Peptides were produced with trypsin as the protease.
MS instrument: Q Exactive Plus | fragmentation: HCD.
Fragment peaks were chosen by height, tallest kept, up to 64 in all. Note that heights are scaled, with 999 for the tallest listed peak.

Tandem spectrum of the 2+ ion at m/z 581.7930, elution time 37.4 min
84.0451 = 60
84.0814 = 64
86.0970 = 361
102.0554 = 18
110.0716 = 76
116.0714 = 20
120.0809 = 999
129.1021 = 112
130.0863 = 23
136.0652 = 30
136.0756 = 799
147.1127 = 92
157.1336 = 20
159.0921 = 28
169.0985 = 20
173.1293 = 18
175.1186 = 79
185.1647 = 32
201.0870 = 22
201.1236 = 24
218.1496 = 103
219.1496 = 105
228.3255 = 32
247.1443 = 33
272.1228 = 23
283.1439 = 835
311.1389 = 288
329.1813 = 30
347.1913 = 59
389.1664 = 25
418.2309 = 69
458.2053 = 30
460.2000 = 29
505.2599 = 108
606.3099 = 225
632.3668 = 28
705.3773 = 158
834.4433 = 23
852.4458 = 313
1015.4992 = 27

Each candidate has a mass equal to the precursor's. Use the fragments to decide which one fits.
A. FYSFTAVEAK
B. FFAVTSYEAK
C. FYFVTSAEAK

C
Matched b and y ions: 6 for A, 4 for B and 11 for C.

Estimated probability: 99%
Fragment annotation:
120.0809 F immonium
283.1439 a2
136.0756 Y immonium
852.4458 y8
311.1389 b2
606.3099 y6
705.3773 y7
129.1021 y1-H2O
505.2599 y5
219.1496 FV-CO internal
218.1496 y2
147.1127 y1
418.2309 y4
84.0814 K-NH3 immonium
84.0451 E-H2O immonium
347.1913 y3
247.1443 FV internal
458.2053 b3
329.1813 y3-H2O
1015.4992 y9
389.1664 TSAE internal
201.1236 y2-NH3
834.4433 y8-H2O
272.1228 AEA internal
130.0863 y1-NH3
201.0870 AE internal
102.0554 E immonium